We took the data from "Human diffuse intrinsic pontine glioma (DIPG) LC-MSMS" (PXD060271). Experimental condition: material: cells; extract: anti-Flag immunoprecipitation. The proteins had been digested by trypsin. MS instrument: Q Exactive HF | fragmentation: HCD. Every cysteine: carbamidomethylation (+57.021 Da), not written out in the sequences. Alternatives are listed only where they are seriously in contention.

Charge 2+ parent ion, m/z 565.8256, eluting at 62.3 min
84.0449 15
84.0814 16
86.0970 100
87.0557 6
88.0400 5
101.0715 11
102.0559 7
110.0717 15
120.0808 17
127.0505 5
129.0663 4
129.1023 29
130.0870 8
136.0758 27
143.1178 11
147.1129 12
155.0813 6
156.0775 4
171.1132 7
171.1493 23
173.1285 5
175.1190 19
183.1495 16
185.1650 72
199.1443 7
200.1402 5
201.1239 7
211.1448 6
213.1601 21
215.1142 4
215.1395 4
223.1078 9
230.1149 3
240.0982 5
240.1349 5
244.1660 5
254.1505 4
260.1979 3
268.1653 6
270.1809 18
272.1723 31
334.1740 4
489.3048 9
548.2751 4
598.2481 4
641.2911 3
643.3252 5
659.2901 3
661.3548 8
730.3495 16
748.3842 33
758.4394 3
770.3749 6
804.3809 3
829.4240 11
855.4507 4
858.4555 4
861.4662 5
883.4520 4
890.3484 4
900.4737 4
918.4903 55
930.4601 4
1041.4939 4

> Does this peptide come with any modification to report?
No, none.

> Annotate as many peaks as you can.
147.1129 -> y1 | 260.1979 -> y2 | 489.3048 -> y4 | 661.3548 -> y6 | 748.3842 -> y7 | 861.4662 -> y8 | 918.4903 -> y9 | 213.1601 -> b2 | 270.1809 -> b3 | 129.1023 -> y1-H2O | 130.0870 -> y1-NH3 | 900.4737 -> y9-H2O | 185.1650 -> a2 | 143.1178 -> int(IG-CO) | 171.1132 -> int(IG) | 173.1285 -> int(LS-CO) | 201.1239 -> int(LS) | 230.1149 -> int(TQ) | 84.0449 -> immonium Q-NH3 | 84.0814 -> immonium K-NH3 | 86.0970 -> immonium L/I | 88.0400 -> immonium D | 101.0715 -> immonium Q

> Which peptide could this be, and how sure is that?
VIGLSGDTQLK (almost certain)

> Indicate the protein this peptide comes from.
Interferon-induced helicase C domain-containing protein 1 (IFIH1, Q9BYX4), residues 387 to 397.